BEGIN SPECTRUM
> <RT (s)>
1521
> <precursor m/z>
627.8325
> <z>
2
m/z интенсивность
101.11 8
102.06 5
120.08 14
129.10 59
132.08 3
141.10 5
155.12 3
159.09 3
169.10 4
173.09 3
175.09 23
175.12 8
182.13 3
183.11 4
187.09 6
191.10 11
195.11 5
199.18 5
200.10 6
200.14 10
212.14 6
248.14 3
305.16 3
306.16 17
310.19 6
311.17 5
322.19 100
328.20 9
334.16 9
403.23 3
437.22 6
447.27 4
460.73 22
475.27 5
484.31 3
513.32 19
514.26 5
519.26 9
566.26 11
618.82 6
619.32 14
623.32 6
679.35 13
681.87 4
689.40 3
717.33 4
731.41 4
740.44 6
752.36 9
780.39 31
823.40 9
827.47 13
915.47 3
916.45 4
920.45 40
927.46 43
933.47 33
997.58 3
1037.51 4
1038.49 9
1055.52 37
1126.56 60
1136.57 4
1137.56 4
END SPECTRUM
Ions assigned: a1 at 101.11; immonium E at 102.06; immonium F at 120.08; y1 at 175.12; b2-H2O at 182.13; b2-NH3 at 183.11; internal-AQ at 200.10; b2 at 200.14; y2-NH3 at 305.16; b3-H2O at 310.19; b3-NH3 at 311.17; y2 at 322.19; b3 at 328.20; y3 at 437.22; a4 at 447.27; b4 at 475.27; y8-H2O^2 at 519.26; y4 at 566.26; parent-H2O^2 at 618.82; parent-NH3^2 at 619.32; y5 at 679.35; b6 at 689.40; y6 at 780.39; b8-H2O at 915.47; b8-NH3 at 916.45; y7 at 927.46; b8 at 933.47; y8-H2O at 1037.51; y8-NH3 at 1038.49; y8 at 1055.52; y9 at 1126.56
Proposed peptides:
#1 KAQFTLEDFR, 99%
Elemental formula: C57H87N15O17; Mass error: +8.0 ppm; Matched intensity: 60%; Backbone bonds with an ion: 9 of 9; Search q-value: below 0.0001; Protein match: Signal recognition particle protein (ffh, A0A4P6HYX9); Protein positions: 324-333; Precursor neutral mass: 1253.650 Da
Likely co-fragmented peptide: FWPAEGYQAGK, 2+, precursor 627.30. Ions: b2 at 334.16; y4 at 403.23; y6 at 623.32; y7 at 752.36; y8 at 823.40; y9 at 920.45

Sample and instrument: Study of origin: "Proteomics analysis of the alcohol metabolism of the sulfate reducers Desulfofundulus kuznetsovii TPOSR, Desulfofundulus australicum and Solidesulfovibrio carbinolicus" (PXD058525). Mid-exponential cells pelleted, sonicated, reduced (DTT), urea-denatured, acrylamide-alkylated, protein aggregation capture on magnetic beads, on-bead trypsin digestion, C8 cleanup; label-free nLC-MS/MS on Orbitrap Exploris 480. Sample details: material: cells; genotype: wild type; treatment: electron donor: ethanol; dose: 20 mM; medium: sulfate basal medium with cobalt and vitamin B12; time: mid-exponential phase. Proteins were cut into peptides with trypsin. Instrument: Orbitrap Exploris 480, HCD.